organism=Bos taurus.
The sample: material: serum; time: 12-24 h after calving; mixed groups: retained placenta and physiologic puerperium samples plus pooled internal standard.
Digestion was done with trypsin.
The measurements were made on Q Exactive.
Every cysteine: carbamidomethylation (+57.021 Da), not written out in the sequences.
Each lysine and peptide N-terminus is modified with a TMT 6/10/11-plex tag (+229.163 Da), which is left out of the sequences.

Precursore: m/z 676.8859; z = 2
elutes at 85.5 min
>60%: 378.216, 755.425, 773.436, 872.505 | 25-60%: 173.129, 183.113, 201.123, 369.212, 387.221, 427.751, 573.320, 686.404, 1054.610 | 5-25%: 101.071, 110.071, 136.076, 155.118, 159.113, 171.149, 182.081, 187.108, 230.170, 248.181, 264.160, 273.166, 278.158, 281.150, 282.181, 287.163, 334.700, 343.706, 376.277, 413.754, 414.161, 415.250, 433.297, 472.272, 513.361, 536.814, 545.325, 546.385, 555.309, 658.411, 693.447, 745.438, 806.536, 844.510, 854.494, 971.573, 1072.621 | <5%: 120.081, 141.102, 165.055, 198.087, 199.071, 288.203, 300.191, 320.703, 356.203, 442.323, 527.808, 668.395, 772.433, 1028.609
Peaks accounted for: y1 +Y at 182.081 | y2 +V at 281.150 | b2 +GQ at 415.250 | b3 +G at 472.272 | b4 +T at 573.320 | b5 +L at 686.404 | b6 +S at 773.436 | b7 +V at 872.505 | b8 +V at 971.573 | b9 +T at 1072.621 | b4-H2O at 555.309 | b5-H2O at 668.395 | b6-H2O at 755.425 | b7-H2O at 854.494 | b9-H2O at 1054.610 | a4 at 545.325 | a5 at 658.411 | a6 at 745.438 | a7 at 844.510 | internal-SV-CO at 159.113 | internal-LS-CO at 173.129 | internal-LS-H2O at 183.113 | internal-SV at 187.108 | internal-LS at 201.123 | internal-LSV-H2O at 282.181 | internal-LSV at 300.191 | internal-SVVT at 387.221 | imm. Q at 101.071 | imm. Y at 136.076 | tag ion at 230.170
Interpretation: GQGTLSVVTVY
Confidence in the match: 0.99
Backbone bonds with an ion: 9 of 10
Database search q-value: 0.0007
Precursor neutral mass: 1351.757 Da
Order not fixed by the main ion series: G1-Q2